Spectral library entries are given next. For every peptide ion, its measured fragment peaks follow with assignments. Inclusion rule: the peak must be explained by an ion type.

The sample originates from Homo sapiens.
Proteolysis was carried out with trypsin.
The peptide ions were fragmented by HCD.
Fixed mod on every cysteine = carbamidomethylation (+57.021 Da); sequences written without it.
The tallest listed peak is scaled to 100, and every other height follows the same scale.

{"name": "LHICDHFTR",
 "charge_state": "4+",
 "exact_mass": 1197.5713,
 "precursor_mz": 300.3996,
 "mz_array": [110.071,112.088,120.081,133.043,158.092,175.119,223.155,225.097,251.150,253.092,259.139,276.064,276.165,280.650,329.157,338.164,362.502,364.231,405.224,409.174,409.666,413.126,418.178,423.234,465.716,474.720,526.206,560.292,675.321,835.346],
 "intensity_array": [100,4,32,8,8,47,20,5,45,7,4,2,29,27,8,12,75,5,2,12,20,2,26,55,3,15,9,11,2,5],
 "ion": ["H immonium","R-NH3 immonium","F immonium","C(cam) immonium","y1-NH3+","y1+","a2+","DH-CO internal","b2+","DH internal","y2-NH3+","CD internal","y2+","y4++","y5-H2O++","y5++","y8+++","b3+","y3-H2O+","y6-H2O++","y6-NH3++","CDH internal","y6++","y3+","y7-H2O++","y7++","HICD internal","y4+","y5+","y6+"]}
Assignment confidence: near certain

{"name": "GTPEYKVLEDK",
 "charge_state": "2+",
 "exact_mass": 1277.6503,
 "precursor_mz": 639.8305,
 "mz_array": [129.102,130.086,131.081,147.113,159.076,199.108,227.102,238.117,244.130,262.139,292.165,373.172,390.167,504.267,560.798,603.333,617.327,630.831,631.325,894.490],
 "intensity_array": [21,12,13,34,9,45,59,12,8,65,10,11,19,13,100,40,16,20,38,57],
 "ion": ["y1-H2O+","y1-NH3+","a2+","y1+","b2+","TP internal","PE internal","b3-H2O+","y2-H2O+","y2+","YK internal","y3-H2O+","PEY internal","y4+","y9++","y5+","PEYKV internal","precursor-H2O++","precursor-NH3++","y7+"]}
Assignment confidence: near certain

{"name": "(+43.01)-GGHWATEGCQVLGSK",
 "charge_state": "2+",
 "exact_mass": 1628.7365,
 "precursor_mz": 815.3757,
 "mz_array": [129.102,130.086,147.113,159.092,234.145,267.120,291.167,295.115,346.118,404.250,453.199,481.194,503.319,552.232,635.267,653.279,782.322,839.343,848.429,977.471,999.377,1078.519,1127.434,1149.557,1226.510,1335.638],
 "intensity_array": [21,15,25,25,15,46,37,100,6,33,18,34,8,22,7,7,9,8,17,10,6,21,12,31,6,18],
 "ion": ["y1-H2O+","y1-NH3+","y1+","W immonium","y2+","a3+","y3+","b3+","GCQ internal","y4+","a4+","b4+","y5+","b5+","b6-H2O+","b6+","b7+","b8+","y8+","y9+","b9+","y10+","b10+","y11+","b11+","y12+"]}
Assignment confidence: near certain

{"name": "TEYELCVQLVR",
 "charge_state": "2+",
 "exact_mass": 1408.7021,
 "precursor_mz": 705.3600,
 "mz_array": [101.072,102.055,133.043,136.076,175.119,203.103,213.087,231.098,242.150,257.160,265.118,274.123,274.187,293.113,387.271,388.165,394.161,501.246,515.329,614.400,774.429,887.513,1016.557,1179.619],
 "intensity_array": [15,17,13,85,82,90,11,100,11,10,37,10,69,43,15,10,14,9,29,29,87,82,50,50],
 "ion": ["Q immonium","E immonium","C(cam) immonium","Y immonium","y1+","a2+","b2-H2O+","b2+","QL internal","y2-NH3+","EY-CO internal","LC internal","y2+","EY internal","y3+","CVQ internal","b3+","LCVQ internal","y4+","y5+","y6+","y7+","y8+","y9+"]}
Assignment confidence: near certain